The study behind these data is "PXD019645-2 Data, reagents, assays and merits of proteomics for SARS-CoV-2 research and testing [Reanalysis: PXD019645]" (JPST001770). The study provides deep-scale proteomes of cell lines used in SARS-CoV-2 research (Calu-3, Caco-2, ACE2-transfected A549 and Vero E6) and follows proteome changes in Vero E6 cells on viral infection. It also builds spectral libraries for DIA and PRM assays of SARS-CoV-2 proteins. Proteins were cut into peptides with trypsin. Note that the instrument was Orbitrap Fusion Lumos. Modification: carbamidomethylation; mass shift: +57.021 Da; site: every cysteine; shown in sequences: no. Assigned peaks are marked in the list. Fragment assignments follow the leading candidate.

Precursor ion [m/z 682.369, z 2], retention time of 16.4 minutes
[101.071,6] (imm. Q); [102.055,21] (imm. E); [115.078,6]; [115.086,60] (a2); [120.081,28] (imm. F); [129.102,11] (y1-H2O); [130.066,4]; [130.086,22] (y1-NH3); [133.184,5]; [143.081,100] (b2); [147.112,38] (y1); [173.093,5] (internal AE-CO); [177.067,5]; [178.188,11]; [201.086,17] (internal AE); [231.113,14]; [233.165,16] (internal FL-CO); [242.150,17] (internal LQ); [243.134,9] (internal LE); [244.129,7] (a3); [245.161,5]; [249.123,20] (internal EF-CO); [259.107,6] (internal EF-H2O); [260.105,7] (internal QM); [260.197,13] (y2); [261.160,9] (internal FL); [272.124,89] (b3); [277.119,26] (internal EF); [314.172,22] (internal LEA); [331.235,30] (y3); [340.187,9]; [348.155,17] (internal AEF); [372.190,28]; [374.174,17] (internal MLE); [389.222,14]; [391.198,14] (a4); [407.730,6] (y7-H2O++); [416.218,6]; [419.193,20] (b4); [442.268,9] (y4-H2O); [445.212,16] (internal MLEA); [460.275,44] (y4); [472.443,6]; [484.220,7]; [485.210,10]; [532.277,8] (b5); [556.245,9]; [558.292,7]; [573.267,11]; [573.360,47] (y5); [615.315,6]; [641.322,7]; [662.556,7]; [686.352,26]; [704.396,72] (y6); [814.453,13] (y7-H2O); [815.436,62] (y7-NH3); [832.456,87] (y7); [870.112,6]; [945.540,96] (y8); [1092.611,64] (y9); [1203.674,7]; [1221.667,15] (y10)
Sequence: AAEFLQMLEAIK
Est. probability: 0.99
Other possibilities: none
Elemental formula: C62H102N14O18S
Monoisotopic mass: 1362.7217 Da
Backbone bonds with an ion: 10 of 11
Residues whose order the peaks leave open: none